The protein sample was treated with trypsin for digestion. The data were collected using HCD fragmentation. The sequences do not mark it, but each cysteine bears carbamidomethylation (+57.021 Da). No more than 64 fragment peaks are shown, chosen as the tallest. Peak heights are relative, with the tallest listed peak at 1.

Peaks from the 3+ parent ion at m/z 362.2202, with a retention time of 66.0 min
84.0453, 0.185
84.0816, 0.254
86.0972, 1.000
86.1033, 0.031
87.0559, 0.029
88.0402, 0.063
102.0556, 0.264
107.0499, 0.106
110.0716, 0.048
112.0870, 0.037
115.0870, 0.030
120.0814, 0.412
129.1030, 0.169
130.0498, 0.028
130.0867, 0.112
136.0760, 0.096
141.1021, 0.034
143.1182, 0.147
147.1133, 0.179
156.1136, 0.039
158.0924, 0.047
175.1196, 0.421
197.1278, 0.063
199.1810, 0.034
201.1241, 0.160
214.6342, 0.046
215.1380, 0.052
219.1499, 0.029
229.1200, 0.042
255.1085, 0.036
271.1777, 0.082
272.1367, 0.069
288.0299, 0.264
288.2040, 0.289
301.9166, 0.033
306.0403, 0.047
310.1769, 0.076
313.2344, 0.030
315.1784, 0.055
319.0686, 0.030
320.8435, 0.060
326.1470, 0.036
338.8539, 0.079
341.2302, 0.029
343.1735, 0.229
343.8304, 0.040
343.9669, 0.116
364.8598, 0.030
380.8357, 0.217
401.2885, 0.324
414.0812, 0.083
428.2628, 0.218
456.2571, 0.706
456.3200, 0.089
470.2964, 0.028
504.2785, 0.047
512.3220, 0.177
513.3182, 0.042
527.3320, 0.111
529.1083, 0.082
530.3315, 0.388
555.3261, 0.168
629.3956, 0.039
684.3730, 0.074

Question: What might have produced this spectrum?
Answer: DRALVELLR
Assignment confidence: very strong, 99%

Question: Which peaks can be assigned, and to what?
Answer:
mz,ion
84.0453,Imm-E-H2O
86.0972,Imm-L/I
88.0402,a1
102.0556,Imm-E
112.0870,Imm-R-NH3
158.0924,y1-NH3
175.1196,y1
201.1241,internal VE-CO
229.1200,internal VE
255.1085,b2-NH3
271.1777,y2-NH3
272.1367,b2
288.2040,y2
315.1784,a3
326.1470,b3-NH3
341.2302,internal RAL
343.1735,b3
401.2885,y3
428.2628,a4
456.2571,b4
512.3220,y4-H2O
527.3320,a5
530.3315,y4
555.3261,b5
629.3956,y5
684.3730,b6